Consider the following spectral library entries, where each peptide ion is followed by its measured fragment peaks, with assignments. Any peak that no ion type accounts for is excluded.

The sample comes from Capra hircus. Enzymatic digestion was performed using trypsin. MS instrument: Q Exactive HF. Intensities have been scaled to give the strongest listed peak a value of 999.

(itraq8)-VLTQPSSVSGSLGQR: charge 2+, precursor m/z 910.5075
- 101.071: 68 Q immonium
- 112.087: 47 R-NH3 immonium
- 158.092: 47 y1-NH3
- 175.119: 251 y1
- 254.114: 53 internal PSS-H2O
- 272.125: 51 internal PSS
- 305.209: 271 tag ion
- 360.197: 40 y3
- 376.282: 172 a1
- 404.276: 999 b1
- 489.364: 55 a2
- 517.362: 222 b2
- 560.306: 46 y5
- 600.398: 144 b3-H2O
- 618.414: 80 b3
- 704.368: 115 y7
- 890.467: 58 y9
- 1056.551: 76 y11-H2O
- 1057.532: 110 y11-NH3
- 1074.549: 404 y11
- 1075.554: 502 y11 isotope
- 1185.589: 87 y12-NH3
- 1202.608: 78 y12
- 1260.695: 53 b10
- 1303.654: 150 y13
- 1416.746: 145 y14
How sure: 99%

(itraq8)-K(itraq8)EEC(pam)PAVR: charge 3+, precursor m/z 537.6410
- 102.056: 100 E immonium
- 112.087: 147 R-NH3 immonium
- 158.093: 194 y1-NH3
- 175.119: 999 y1
- 257.163: 80 y2-NH3
- 305.210: 169 tag ion
- 343.144: 121 internal C(pam)PA
- 369.254: 189 b1^2
- 425.253: 177 y4-NH3
- 433.778: 214 b2^2
- 442.275: 355 y4
- 498.296: 334 b3^2
- 585.323: 164 b4^2
- 616.323: 364 y5
- 745.368: 246 y6
- 874.403: 318 y7
How sure: 90%